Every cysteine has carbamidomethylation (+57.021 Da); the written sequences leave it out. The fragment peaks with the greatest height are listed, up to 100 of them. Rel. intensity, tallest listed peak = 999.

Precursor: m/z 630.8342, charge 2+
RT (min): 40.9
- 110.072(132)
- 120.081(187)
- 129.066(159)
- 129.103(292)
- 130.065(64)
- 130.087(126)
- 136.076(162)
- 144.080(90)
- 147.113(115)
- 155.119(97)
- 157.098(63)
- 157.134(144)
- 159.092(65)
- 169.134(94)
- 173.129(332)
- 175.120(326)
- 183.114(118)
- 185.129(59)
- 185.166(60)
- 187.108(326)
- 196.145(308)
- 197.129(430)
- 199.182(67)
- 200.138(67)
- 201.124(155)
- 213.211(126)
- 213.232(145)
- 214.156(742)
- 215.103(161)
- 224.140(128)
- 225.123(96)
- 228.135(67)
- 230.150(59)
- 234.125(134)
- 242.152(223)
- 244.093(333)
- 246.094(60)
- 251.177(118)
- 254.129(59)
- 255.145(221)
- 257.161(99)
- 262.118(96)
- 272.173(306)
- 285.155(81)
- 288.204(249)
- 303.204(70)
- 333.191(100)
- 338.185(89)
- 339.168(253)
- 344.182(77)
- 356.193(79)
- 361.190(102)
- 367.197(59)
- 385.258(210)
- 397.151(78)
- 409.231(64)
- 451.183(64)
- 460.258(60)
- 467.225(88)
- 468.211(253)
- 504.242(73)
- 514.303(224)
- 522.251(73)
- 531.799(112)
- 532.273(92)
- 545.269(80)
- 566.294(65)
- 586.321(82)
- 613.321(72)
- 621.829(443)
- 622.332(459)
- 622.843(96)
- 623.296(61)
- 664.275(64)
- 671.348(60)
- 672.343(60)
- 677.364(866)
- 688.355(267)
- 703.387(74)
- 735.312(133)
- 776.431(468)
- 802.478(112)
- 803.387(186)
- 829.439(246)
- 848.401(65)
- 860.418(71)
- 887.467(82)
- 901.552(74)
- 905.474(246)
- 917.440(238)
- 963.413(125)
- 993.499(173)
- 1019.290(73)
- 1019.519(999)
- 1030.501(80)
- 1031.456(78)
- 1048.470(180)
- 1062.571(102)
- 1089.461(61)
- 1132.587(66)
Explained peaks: [(175.120, "y1 +R"), (272.173, "y2 +P"), (385.258, "y3 +I"), (514.303, "y4 +E"), (677.364, "y5 +Y"), (776.431, "y6 +V"), (905.474, "y7 +E"), (1019.519, "y8 +N"), (242.152, "b2 +QI"), (356.193, "b3 +N"), (255.145, "y2-NH3"), (887.467, "y7-H2O"), (224.140, "b2-H2O"), (225.123, "b2-NH3"), (338.185, "b3-H2O"), (339.168, "b3-NH3"), (467.225, "b4-H2O"), (468.211, "b4-NH3"), (566.294, "b5-H2O"), (214.156, "a2"), (621.829, "precursor-H2O(2+)"), (200.138, "int IN-CO"), (228.135, "int IN"), (244.093, "int NE"), (136.076, "imm(Y)"), (622.332, "precursor-H2O(2+) isotope")]
Best hit: QINEVYEIPR [0.99]
Modified residues: none | Theoretical neutral mass: 1259.6510 Da | Protein match: Apolipoprotein B-100 (apoba, A0A8N7T7N7) | Organism: Danio rerio | Neutral mass: 1259.654 Da

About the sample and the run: The sample analysed here came from Danio rerio. Sample conditions: material: gastrointestinal tract. Digestion of the proteins employed trypsin. Fragment spectra were generated by HCD and measured on Q Exactive HF.